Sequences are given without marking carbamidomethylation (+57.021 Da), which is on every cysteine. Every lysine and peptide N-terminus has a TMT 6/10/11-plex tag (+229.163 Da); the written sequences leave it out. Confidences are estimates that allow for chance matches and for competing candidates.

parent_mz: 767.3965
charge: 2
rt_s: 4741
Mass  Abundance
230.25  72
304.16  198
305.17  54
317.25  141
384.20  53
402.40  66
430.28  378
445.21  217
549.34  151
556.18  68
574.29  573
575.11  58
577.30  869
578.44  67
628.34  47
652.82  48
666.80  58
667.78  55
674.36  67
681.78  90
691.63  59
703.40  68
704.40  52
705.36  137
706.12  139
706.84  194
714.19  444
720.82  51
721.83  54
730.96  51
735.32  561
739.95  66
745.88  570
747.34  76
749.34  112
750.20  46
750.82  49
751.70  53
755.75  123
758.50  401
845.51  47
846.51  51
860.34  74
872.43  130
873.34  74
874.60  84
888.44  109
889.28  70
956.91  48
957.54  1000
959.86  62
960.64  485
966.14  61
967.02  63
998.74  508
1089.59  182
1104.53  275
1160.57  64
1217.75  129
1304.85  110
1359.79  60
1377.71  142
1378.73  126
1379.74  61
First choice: SLFPGNDEAQAR [near certain, 99%]
Modifications: only the fixed ones
Elemental formula: C63[13C]4H105N18[15N]O22
Calculated monoisotopic mass: 1532.7786 Da
Bond coverage: 9 of 11
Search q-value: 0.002
From protein: Glutathione S-transferase 1 (PAPYR_2069, A0ABQ8UQQ1)
Position in protein: 105-116
Species: Paratrimastix pyriformis
Observed mass: 1532.778 Da
Specificity: one end was not made by the enzyme
Labelled peaks: 445.21 (y4), 574.29 (y5), 860.34 (y8), 957.54 (y9), 1104.53 (y10), 1217.75 (y11), 317.25 (b1), 430.28 (b2), 577.30 (b3), 674.36 (b4), 845.51 (b6), 960.64 (b7), 1089.59 (b8), 1160.57 (b9), 1359.79 (b11), 556.18 (y5-H2O), 549.34 (a3), 703.40 (a5), 758.50 (prec-H2O++), 575.11 (y5 13C), 578.44 (b3 13C)

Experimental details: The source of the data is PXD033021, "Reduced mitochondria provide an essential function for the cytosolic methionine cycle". Species sampled: Paratrimastix pyriformis. The peptides come from proteins digested with trypsin. Acquisition: CID on Orbitrap Fusion. MS2 resolution: low (0.5 m/z tolerance).